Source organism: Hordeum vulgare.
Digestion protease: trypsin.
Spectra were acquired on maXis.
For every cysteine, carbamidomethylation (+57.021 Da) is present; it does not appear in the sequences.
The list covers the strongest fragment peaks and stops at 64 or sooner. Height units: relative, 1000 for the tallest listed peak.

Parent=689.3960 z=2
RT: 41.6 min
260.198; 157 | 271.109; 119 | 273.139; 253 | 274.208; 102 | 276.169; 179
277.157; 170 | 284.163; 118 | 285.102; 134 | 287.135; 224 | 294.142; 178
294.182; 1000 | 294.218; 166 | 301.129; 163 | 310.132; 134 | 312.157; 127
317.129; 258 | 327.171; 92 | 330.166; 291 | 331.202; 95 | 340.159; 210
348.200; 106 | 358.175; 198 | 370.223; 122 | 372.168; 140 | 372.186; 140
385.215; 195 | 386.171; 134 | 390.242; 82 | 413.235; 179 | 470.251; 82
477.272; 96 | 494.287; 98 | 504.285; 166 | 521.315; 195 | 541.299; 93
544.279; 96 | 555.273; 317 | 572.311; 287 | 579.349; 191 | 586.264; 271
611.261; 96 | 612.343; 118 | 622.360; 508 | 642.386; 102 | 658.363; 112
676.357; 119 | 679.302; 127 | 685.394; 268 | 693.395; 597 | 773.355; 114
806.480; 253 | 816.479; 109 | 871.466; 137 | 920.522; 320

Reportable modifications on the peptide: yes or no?
No reportable modification.

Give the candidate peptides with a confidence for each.
  TLDKNLATNLFK: secure, 99%

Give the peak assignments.
294.182 = y(2)+, 521.315 = y(4)+, 622.360 = y(5)+, 693.395 = y(6)+, 806.480 = y(7)+, 920.522 = y(8)+, 330.166 = b(3)+, 572.311 = b(5)+, 685.394 = b(6)+, 276.169 = y(2)-H2O+, 277.157 = y(2)-NH3+, 390.242 = y(3)-NH3+, 504.285 = y(4)-NH3+, 676.357 = y(6)-NH3+, 312.157 = b(3)-H2O+, 555.273 = b(5)-NH3+, 287.135 = int(ATN), 358.175 = int(DKN)

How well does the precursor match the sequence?
By calculation the m/z is 689.3905, which means an error of +8.0 ppm.